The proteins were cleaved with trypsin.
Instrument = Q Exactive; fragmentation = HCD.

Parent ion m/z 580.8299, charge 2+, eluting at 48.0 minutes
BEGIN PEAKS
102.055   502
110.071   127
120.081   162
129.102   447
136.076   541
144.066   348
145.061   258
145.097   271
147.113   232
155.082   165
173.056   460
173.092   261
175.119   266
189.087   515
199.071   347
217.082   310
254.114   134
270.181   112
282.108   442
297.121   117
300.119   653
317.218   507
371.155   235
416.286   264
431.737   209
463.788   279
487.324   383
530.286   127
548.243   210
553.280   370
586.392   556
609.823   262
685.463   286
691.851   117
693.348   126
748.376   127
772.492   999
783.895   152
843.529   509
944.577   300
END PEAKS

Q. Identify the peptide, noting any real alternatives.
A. DTTASVVAVGLK
Confidence: 99%

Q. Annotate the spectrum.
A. 129.102 y1-H2O, 145.097 internal TA-CO, 147.113 y1, 155.082 internal TA-H2O, 173.092 internal TA, 189.087 a2, 199.071 b2-H2O, 217.082 b2, 270.181 internal VVA, 300.119 b3-H2O, 317.218 y3, 371.155 b4-H2O, 416.286 y4, 463.788 y10-H2O++, 487.324 y5, 586.392 y6, 685.463 y7, 772.492 y8, 843.529 y9, 944.577 y10